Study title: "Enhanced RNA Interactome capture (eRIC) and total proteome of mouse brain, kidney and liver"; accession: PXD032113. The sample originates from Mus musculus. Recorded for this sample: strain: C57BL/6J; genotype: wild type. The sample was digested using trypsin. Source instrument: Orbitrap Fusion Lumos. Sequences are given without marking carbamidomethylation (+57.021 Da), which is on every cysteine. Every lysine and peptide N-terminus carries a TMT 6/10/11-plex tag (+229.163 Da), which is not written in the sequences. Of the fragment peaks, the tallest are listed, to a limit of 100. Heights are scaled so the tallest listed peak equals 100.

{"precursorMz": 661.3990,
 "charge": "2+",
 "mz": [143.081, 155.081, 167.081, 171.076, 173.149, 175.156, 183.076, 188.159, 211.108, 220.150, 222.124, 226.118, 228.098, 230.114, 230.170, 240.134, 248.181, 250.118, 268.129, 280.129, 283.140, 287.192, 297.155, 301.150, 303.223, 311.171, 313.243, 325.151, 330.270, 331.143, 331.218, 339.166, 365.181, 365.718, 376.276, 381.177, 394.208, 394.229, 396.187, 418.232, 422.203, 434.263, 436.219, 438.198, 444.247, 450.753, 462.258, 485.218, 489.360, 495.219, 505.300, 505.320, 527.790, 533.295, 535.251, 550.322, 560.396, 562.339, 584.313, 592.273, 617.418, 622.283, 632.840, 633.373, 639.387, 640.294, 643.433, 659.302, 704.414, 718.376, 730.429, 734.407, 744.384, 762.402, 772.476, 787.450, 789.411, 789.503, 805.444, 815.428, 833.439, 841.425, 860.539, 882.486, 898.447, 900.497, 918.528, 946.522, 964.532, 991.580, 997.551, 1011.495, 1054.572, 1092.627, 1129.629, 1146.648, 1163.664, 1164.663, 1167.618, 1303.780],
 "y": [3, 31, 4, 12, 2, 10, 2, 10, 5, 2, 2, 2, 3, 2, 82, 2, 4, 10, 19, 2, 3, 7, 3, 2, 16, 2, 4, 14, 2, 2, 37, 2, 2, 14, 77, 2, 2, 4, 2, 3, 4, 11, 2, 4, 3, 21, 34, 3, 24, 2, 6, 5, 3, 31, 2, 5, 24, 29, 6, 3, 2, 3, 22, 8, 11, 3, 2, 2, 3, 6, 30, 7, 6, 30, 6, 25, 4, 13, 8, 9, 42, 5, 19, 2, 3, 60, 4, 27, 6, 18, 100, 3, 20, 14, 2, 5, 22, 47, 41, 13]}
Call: TMAQTAIK (confidence 99%)
Formula: C52[13C]8H106N12[15N]2O16S
Calculated monoisotopic mass: 1320.7841 Da
Precursor mass error: -0.5 ppm
Bonds covered: 6 of 7
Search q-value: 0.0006
From protein: CUGBP Elav-like family member 1 (Celf1, P28659)
Taxon: Mus musculus
Precursor neutral mass: 1320.783 Da
Stretches of unproven order: Q4-T5
Ion assignments: {"230.170": "tag ion", "283.140": "internal-AQT-H2O", "301.150": "internal-AQT", "303.223": "a1", "331.143": "internal-MAQ", "331.218": "b1", "376.276": "y1", "434.263": "a2", "444.247": "b2-H2O", "462.258": "b2", "489.360": "y2", "505.300": "a3", "533.295": "b3", "560.396": "y3", "643.433": "y4-H2O", "734.407": "a5", "744.384": "b5-H2O", "762.402": "b5", "772.476": "y5-NH3", "789.503": "y5", "805.444": "a6", "815.428": "b6-H2O", "833.439": "b6", "860.539": "y6", "918.528": "a7", "946.522": "b7", "991.580": "y7"}